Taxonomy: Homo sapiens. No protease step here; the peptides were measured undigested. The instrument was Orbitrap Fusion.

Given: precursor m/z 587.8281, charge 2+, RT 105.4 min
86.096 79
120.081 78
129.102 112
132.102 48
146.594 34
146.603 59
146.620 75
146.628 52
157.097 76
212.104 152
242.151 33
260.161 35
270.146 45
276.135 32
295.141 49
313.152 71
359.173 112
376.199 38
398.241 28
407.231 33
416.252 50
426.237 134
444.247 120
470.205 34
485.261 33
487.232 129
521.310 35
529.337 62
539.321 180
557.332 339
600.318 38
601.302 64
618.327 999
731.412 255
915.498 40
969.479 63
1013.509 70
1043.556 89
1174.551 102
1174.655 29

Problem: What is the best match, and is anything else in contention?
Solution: GVSSIIPNFQI
Match confidence: very strong, 99%
Also possible: none

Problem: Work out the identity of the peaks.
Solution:
ion	m/z
immonium L/I	86.096
immonium F	120.081
a2	129.102
y1	132.102
b2	157.097
PN internal	212.104
y2-H2O	242.151
y2	260.161
FQ internal	276.135
b4-H2O	313.152
PNF internal	359.173
y3	407.231
a5	416.252
b5-H2O	426.237
b5	444.247
PNFQ internal	487.232
a6	529.337
b6-H2O	539.321
b6	557.332
y5-NH3	601.302
y5	618.327
y6	731.412
b9	915.498
b10	1043.556
parent	1174.655